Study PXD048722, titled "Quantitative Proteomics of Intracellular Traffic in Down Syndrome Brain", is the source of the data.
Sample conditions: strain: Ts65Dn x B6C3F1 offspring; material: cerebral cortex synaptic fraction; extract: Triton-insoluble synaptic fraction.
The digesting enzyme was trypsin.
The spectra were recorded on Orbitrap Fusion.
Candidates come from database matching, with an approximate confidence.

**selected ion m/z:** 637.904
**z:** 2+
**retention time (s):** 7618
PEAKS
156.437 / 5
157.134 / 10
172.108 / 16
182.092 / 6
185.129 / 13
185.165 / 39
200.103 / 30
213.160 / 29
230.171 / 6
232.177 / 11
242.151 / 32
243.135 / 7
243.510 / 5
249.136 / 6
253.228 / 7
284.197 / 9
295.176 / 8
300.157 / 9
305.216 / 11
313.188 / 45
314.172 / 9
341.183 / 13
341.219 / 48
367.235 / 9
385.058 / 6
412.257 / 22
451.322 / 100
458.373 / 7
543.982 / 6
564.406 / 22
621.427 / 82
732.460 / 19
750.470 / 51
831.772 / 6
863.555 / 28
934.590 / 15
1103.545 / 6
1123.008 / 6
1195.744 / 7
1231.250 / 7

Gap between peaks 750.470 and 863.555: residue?
A difference of 113.085 is observed; it matches leucine or isoleucine (L/I), residue mass 113.084.

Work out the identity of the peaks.
451.322: y1 +K(tmtpro) | 564.406: y2 +L | 621.427: y3 +G | 750.470: y4 +E | 863.555: y5 +L | 934.590: y6 +A | 213.160: b2 +VL | 341.219: b3 +Q | 412.257: b4 +A | 732.460: y4-18 | 185.165: a2 | 157.134: AL-28 internal | 172.108: QA-28 internal | 185.129: AL internal | 200.103: QA internal | 242.151: LQ internal | 243.135: LE internal | 300.157: LEG internal | 313.188: LQA internal | 314.172: ALE internal | 305.216: cleaved tag

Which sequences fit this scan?
1. VLQALEGLK(tmtpro) 99%

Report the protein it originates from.
Small ribosomal subunit protein eS19 (Rps19, Q9CZX8), residues 103 to 111.

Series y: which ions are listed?
y1, y2, y3, y4, y5 and y6.

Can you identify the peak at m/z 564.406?
The peak at m/z 564.406 is y2: the last 2 residues (LK), charge 1+.